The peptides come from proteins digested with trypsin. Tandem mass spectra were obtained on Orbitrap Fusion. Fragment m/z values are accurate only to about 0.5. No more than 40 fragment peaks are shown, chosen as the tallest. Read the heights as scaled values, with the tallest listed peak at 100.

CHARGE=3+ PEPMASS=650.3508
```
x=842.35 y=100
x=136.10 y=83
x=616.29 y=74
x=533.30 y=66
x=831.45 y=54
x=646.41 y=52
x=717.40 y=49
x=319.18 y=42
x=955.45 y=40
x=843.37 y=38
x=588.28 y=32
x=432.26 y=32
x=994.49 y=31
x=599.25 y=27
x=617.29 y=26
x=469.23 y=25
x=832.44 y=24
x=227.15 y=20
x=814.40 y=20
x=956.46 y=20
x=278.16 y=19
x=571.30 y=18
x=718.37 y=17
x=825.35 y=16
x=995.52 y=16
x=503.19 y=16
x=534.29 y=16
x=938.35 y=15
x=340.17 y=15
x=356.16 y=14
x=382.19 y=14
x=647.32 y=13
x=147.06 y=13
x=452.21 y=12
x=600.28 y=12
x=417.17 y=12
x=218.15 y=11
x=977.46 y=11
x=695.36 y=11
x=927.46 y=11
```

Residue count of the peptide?
It has 18 residues.

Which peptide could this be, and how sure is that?
1. FPSGNLPEIYNALTITAK (99%)

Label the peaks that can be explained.
m/z 136.10: imm. Y
m/z 147.06: y1
m/z 218.15: y2
m/z 227.15: b2-18
m/z 319.18: y3
m/z 432.26: y4
m/z 469.23: b9-18(2+)
m/z 503.19: b5
m/z 533.30: y5
m/z 534.29: y5 M+1
m/z 588.28: a6
m/z 599.25: b6-17
m/z 600.28: b6-17 M+1
m/z 616.29: b6
m/z 617.29: b6 M+1
m/z 646.41: y6
m/z 647.32: y6 M+1
m/z 695.36: b7-18
m/z 717.40: y7
m/z 718.37: y7 M+1
m/z 814.40: y8-17 or a8
m/z 825.35: b8-17
m/z 831.45: y8
m/z 832.44: y8 M+1
m/z 842.35: b8
m/z 843.37: b8 M+1
m/z 955.45: b9
m/z 956.46: b9 M+1
m/z 977.46: y9-17
m/z 994.49: y9
m/z 995.52: y9 M+1

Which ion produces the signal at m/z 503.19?
m/z: 503.19 | Ion: b5 | Description: the first 5 residues (FPSGN), charge 1+

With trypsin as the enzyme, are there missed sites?
The peptide contains none.

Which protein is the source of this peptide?
ATP synthase subunit beta (atpD, Q10Z38), residues 25 to 42.